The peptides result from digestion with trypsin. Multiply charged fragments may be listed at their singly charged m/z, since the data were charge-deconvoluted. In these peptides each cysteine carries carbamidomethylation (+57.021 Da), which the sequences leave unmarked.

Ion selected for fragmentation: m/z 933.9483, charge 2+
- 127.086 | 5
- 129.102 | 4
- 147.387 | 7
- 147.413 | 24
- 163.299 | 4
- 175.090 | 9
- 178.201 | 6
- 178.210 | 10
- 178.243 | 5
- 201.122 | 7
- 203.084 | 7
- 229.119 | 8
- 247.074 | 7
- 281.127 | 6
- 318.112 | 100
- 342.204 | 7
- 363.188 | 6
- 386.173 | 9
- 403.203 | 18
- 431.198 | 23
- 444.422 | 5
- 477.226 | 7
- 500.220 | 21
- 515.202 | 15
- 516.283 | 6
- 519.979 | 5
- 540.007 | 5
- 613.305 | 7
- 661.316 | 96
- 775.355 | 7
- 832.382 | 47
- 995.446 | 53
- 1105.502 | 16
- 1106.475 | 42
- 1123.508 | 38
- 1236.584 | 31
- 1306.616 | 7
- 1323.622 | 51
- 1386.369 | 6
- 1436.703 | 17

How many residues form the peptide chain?
17 residues long.

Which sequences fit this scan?
1. AMDLLSIQYGNPSNSEK: very strong, 99%

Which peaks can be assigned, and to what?
y1-H2O 129.102; a2 175.090; int LS 201.122; b2 203.084; int DL 229.119; int MD 247.074; b3 318.112; int DLL 342.204; y3 363.188; a4 403.203; b4 431.198; y4 477.226; b6-H2O 613.305; y6 661.316; y7 775.355; y8 832.382; y9 995.446; y10-H2O 1105.502; y10-NH3 1106.475; y10 1123.508; y11 1236.584; y12 1323.622; y13 1436.703

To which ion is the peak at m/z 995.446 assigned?
m/z 995.446: y9, the last 9 residues (YGNPSNSEK), charge 1+.

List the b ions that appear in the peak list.
b2, b3 and b4.

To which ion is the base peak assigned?
At m/z 318.112: b3, corresponding to the first 3 residues (AMD), charge 1+.

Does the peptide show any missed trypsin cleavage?
Zero missed sites.